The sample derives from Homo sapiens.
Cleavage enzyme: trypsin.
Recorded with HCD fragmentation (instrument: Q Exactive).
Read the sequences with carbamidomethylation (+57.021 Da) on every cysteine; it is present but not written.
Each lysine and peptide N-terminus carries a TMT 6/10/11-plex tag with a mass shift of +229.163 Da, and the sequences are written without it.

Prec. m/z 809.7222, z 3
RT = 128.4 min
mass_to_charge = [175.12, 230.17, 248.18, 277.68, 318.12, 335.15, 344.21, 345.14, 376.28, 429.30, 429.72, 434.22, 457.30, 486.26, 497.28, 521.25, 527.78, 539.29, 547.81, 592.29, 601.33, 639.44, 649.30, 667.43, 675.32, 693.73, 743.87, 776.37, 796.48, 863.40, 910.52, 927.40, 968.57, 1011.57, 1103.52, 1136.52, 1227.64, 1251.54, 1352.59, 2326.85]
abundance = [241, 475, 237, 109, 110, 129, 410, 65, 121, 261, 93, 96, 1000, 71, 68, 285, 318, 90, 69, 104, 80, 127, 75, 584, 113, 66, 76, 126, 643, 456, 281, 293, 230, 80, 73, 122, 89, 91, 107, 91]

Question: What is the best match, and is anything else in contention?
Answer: NLPIENTTDCLSTM(+15.99)ASVCR
Confidence: 99%
Next best: none close

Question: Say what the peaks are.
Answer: 175.12 y1; 230.17 intact tag; 318.12 y2-NH3; 335.15 y2; 344.21 b1; 345.14 int ENT; 429.30 a2; 434.22 y3; 457.30 b2; 521.25 y4; 592.29 y5; 639.44 a4; 667.43 b4; 675.32 y6-CH4SO; 776.37 y7-CH4SO; 796.48 b5; 863.40 y8-CH4SO; 910.52 b6; 927.40 y8; 1011.57 b7; 1136.52 y10-CH4SO; 1227.64 b9; 1251.54 y11-CH4SO; 1352.59 y12-CH4SO

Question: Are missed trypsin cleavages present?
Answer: No site was missed.

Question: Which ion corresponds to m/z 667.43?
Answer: The m/z 667.43 peak is b4, meaning the first 4 residues (NLPI), charge 1+.

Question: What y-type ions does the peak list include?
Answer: y1, y2, y3, y4, y5 and y8.